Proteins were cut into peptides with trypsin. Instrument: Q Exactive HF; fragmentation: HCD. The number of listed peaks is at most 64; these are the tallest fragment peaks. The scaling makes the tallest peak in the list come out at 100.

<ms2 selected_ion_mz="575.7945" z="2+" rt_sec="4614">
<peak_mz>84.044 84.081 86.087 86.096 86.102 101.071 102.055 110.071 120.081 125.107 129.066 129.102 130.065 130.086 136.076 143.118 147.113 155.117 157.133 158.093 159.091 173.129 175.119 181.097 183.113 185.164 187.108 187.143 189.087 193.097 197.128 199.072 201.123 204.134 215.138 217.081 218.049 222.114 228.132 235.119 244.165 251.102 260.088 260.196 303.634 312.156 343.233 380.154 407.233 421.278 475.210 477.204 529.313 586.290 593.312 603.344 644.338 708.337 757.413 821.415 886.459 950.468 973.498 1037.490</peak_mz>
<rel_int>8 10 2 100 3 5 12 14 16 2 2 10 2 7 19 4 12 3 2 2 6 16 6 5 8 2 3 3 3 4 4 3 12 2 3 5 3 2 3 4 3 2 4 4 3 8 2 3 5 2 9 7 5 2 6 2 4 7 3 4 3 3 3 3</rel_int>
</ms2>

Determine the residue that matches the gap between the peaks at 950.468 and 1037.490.
Gap of 87.022 observed, consistent with residue mass 87.032 for serine (S).

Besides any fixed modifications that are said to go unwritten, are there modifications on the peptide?
Yes. The peptide carries the following: oxidation on M7.

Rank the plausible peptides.
LSELDWM(ox)LK, probability 99%

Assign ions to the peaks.
84.044 -> immonium E-H2O, 84.081 -> immonium K-NH3, 86.096 -> immonium L/I, 102.055 -> immonium E, 129.102 -> y1-H2O+, 130.086 -> y1-NH3+, 147.113 -> y1+, 159.091 -> immonium W, 173.129 -> a2+, 183.113 -> b2-H2O+, 189.087 -> internal-SE-CO, 199.072 -> internal-SE-H2O, 201.123 -> b2+, 217.081 -> internal-SE, 260.196 -> y2+, 312.156 -> b3-H2O+, 343.233 -> y3-CH4SO+, 407.233 -> y3+, 529.313 -> y4-CH4SO+, 593.312 -> y4+, 644.338 -> y5-CH4SO+, 708.337 -> y5+, 821.415 -> y6+, 886.459 -> y7-CH4SO+, 950.468 -> y7+, 973.498 -> y8-CH4SO+, 1037.490 -> y8+

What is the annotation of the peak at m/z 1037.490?
m/z 1037.490, ion y8+, the last 8 residues (SELDWMLK), charge 1+.

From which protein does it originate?
Centrosomal protein of 95 kDa (CEP95, Q96GE4, Homo sapiens), residues 379 to 387.

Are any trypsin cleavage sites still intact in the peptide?
The peptide contains none.